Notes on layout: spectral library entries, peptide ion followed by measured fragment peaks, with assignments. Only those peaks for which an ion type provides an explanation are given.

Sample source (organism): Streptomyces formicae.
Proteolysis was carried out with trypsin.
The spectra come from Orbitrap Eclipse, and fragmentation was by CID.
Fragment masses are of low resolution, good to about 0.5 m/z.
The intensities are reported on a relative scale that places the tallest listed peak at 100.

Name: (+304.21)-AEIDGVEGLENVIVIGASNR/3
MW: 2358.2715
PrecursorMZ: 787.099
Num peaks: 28
289.14 4 y(2)
376.22 10 y(3)
447.25 18 y(4)
486.26 3 y(5)-H2O
504.26 59 y(5)
538.35 9 b(8)(2+)
594.86 12 b(9)(2+)
617.36 30 y(6)
659.37 6 b(10)(2+)
716.46 32 y(7)
717.41 5 y(7) iso1
765.93 100 b(12)(2+)
811.55 2 y(8)-H2O
822.45 51 b(13)(2+)
829.53 30 y(8)
830.48 9 y(8) iso1
889.52 9 b(6)
928.53 55 y(9) or b(15)(2+)
956.99 20 b(16)(2+)
992.47 14 y(19)(2+) or b(17)(2+)
1018.61 7 b(7)
1025.57 3 y(10)-NH3
1036.05 9 b(18)(2+)
1042.62 6 y(10)
1075.59 5 b(8)
1171.62 3 y(11)
1188.64 4 b(9)
1317.69 3 b(10)
Match probability: 99%

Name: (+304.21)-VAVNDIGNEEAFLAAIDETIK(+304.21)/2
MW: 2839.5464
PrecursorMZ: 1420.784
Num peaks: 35
404.17 17 b(1)
451.37 43 y(1)
475.35 21 b(2)
574.35 18 b(3)
665.53 16 y(3)
794.49 68 y(4)
795.41 36 y(4) iso1
803.48 79 b(5)
909.42 47 y(5)
916.57 72 b(6)
917.54 29 b(6) iso1
973.54 23 b(7)
1022.60 52 y(6)
1087.57 30 b(8)
1088.60 21 b(8) iso1
1093.60 99 y(7)
1094.70 67 y(7) iso1
1164.63 100 y(8)
1165.67 48 y(8) iso1
1216.71 33 b(9)
1277.78 80 y(9)
1278.76 36 y(9) iso1
1345.70 87 b(10)
1346.66 53 b(10) iso1
1388.76 27 a(11)
1495.84 27 y(11)
1496.77 29 y(11) iso1
1563.88 48 b(12)
1624.86 30 y(12)
1676.88 69 b(13)
1747.91 36 b(14)
1753.92 14 y(13)
1818.91 34 b(15)
1924.94 34 y(15)
1931.99 24 b(16)
Match probability: 99%

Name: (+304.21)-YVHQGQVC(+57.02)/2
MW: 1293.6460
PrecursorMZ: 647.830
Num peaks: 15
278.12 3 y(2)
463.17 2 y(4)
468.23 3 b(1)
509.27 52 b(6)(2+)
558.89 100 b(7)(2+)
567.40 7 b(2)
573.32 4 y(5)-H2O
591.25 7 y(5)
638.74 9 precursor-H2O(2+)
676.41 2 a(3)
704.42 20 b(3)
728.33 3 y(6)
832.51 10 b(4)
889.52 4 b(5)
1017.59 4 b(6)
Match probability: 99%

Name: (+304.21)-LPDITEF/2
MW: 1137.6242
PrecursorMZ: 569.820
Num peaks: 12
277.16 12 y(2)-H2O
295.14 9 y(2)
396.21 13 y(3)
418.38 18 b(1)
487.24 100 a(2)
560.85 26 precursor-H2O(2+)
630.43 6 b(3)
721.36 12 y(6)
743.48 39 b(4)
826.52 7 b(5)-H2O
844.55 35 b(5)
973.60 19 b(6)
Match probability: 99%

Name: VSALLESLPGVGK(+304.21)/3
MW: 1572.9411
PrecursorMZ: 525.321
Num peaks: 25
371.25 5 b(4)
381.29 80 y(5)(2+)
437.77 13 y(6)(2+)
451.30 19 y(1)
466.30 3 b(5)-H2O
481.45 67 y(7)(2+)
484.34 23 b(5)
485.31 4 b(5) iso1
508.43 100 y(2)
509.50 14 y(2) iso1
533.83 7 b(11)(2+)
545.81 19 y(8)(2+)
562.32 5 b(12)(2+)
595.38 4 b(6)-H2O
602.35 6 y(9)(2+)
613.37 39 b(6)
614.35 10 b(6) iso1
664.42 3 y(4)
700.38 4 b(7)
795.48 13 b(8)-H2O
796.46 4 b(8)-H2O iso1
813.49 21 b(8)
814.51 8 b(8) iso1
967.57 16 b(10)
968.50 7 b(10) iso1
Match probability: 99%